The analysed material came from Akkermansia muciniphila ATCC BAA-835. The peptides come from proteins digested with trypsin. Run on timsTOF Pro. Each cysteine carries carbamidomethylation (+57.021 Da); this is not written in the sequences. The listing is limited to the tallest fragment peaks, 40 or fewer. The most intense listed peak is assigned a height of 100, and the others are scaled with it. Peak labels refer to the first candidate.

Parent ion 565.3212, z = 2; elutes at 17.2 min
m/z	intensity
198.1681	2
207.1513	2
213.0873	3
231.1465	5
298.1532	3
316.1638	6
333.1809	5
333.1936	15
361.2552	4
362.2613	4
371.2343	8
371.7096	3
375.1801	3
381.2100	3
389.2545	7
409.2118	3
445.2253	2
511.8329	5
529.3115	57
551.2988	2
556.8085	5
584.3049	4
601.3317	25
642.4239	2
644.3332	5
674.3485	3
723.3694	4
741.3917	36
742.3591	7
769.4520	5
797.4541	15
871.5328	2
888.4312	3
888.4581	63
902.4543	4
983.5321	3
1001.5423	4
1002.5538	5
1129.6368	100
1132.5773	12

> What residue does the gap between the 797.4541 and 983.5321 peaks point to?
Between the peaks lies a gap of 186.0780, matching tryptophan (W), for which the residue mass is 186.0793.

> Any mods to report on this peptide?
No, nothing to report.

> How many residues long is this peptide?
Residue count: 9.

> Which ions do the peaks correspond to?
{"y2 +WK": 333.1936, "y4 +PV": 529.3115, "y5 +D": 644.3332, "y6 +P": 741.3917, "y7 +F": 888.4581, "y8 +I": 1001.5423, "b3 +KIF": 389.2545, "b5 +PD": 601.3317, "b7 +PV": 797.4541, "b8 +W": 983.5321, "y2-NH3": 316.1638, "b5-NH3": 584.3049, "a3": 361.2552, "prec-NH3++": 556.8085, "prec": 1129.6368, "int PD": 213.0873, "y8 isotope": 1002.5538}

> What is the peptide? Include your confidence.
KIFPDPVWK
Certainty: secure, 99%

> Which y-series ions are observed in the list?
y2, y4, y5, y6, y7 and y8.

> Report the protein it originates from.
Nudix hydrolase domain-containing protein (Amuc_0467, B2UNT5), residues 314 to 322.